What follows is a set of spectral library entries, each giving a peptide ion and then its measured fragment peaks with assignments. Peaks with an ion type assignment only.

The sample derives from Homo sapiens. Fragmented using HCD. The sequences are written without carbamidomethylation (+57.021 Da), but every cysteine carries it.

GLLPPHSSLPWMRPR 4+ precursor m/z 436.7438
110.072 3 imm. H
143.118 41 a2+
171.113 15 b2+
183.150 9 internal LP-CO
195.113 2 internal PP
211.144 7 internal LP
235.119 4 internal PH
284.197 3 b3+
365.945 2 y12++++
366.196 2 y12++++ M+1
394.215 1 y13++++
413.214 1 y6-NH3++
421.728 3 y6++
422.890 19 y10+++
455.241 14 y11+++
455.574 18 y11+++ M+1
487.592 83 y12+++
487.926 100 y12+++ M+1
521.786 2 y8++
525.286 13 y13+++
525.621 24 y13+++ M+1
565.301 11 y9++
633.831 9 y10++
673.850 2 y11-NH3++
682.358 41 y11++
682.859 43 y11++ M+1
730.881 2 y12++
731.386 2 y12++ M+1
731.887 2 y12++ M+2
Conf.: 0.99

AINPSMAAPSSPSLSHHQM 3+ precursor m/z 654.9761
110.071 13 imm. H
157.097 15 internal PS-CO
157.133 100 a2+
167.081 18 internal PS-H2O
169.097 5 internal AP
184.107 6 internal NP-CO
185.092 30 internal PS
185.128 47 b2+
203.084 6 internal MA
212.103 17 internal NP
219.079 11 internal SM
228.134 12 internal IN
256.129 14 internal APS
261.089 10 y2-NH3+
266.124 6 internal HQ
274.121 6 internal MAA
278.115 6 y2+
281.124 12 internal NPS-H2O
290.117 17 internal SMA
298.122 12 internal PSM-H2O
299.135 8 internal NPS
299.171 19 b3+
316.132 17 internal PSM
327.165 6 internal AAPS
387.169 29 internal PSMA
415.175 31 y3+
458.206 19 internal PSMAA
468.721 17 y8++
503.229 8 y9-H2O++
512.238 12 y9++
552.234 15 y4+
595.272 7 y11-H2O++
604.279 26 y11++
639.267 16 y5+
639.793 9 y12++
659.326 10 internal PSLSHH
752.345 7 y6+
839.380 12 y7+
936.434 43 y8+
1023.464 14 y9+
1110.496 12 y10+
1207.551 70 y11+
1278.588 19 y12+
Conf.: 0.99

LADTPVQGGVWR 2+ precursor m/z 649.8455
157.134 17 a2+
159.092 2 imm. W
169.134 7 internal PV-CO
175.119 9 y1+
185.129 22 b2+
189.087 8 internal DT-CO
197.129 6 internal PV
217.083 16 internal DT
288.119 4 internal ADT
300.156 21 b3+
325.189 4 internal PVQ
361.196 3 y2+
383.195 3 b4-H2O+
401.205 13 b4+
449.748 21 y8++
491.269 3 y9-H2O++
500.275 4 y9++
517.289 3 y4+
548.781 6 y10-H2O++
574.314 24 y5+
641.341 2 precursor-NH3++
685.343 3 y6-NH3+
702.369 30 y6+
801.434 13 y7+
898.491 100 y8+
999.537 7 y9+
1114.563 23 y10+
1185.607 3 y11+
Conf.: 0.99

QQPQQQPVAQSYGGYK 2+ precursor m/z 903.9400
101.071 29 a1+
129.103 55 y1-H2O+
130.086 9 y1-NH3+
136.076 41 imm. Y
147.113 11 y1+
198.123 10 internal QP-CO
226.118 100 internal QP
239.113 45 b2-H2O+
240.098 33 b2-NH3+
257.125 45 b2+
337.151 29 b3-NH3+
354.177 67 b3+
424.221 22 y4+
464.232 8 b4-H2O+
465.209 13 b4-NH3+
482.236 35 b4+
587.283 14 y5+
674.314 38 y6+
802.376 14 y7+
873.412 47 y8+
895.426 13 precursor-NH3++
1069.533 82 y10+
1180.567 27 y11-NH3+
Conf.: 0.99

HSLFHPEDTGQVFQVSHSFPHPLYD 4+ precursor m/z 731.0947
101.071 10 imm. Q
110.071 100 imm. H
120.081 48 imm. F
136.076 24 imm. Y
183.149 29 internal PL-CO
207.125 18 internal HP-CO
211.144 34 internal PL
225.098 24 b2+
227.102 13 internal PE
235.121 10 internal HP
276.134 10 internal FQ
297.108 26 y2+
311.658 9 b5++
374.207 14 internal PLY
424.706 13 b7++
482.220 8 b8++
485.251 22 b4+
507.245 64 y4+
594.315 20 a5+
604.299 12 b5-H2O+
616.279 10 b11-H2O++
622.310 52 b5+
625.283 50 b11++
674.817 43 b12++
678.655 10 b18+++
726.593 12 precursor-H2O++++
726.845 24 precursor-NH3++++
727.096 18 precursor-NH3++++ M+1
741.357 16 y6+
748.353 11 b13++
767.360 19 y20+++
805.716 13 b21+++
812.379 14 b14++
975.456 13 y8+
1082.009 9 b19-H2O++
1082.509 14 b19-H2O++ M+1
1091.014 12 b19++
1112.515 11 y9+
1199.549 15 y10+
Conf.: 0.90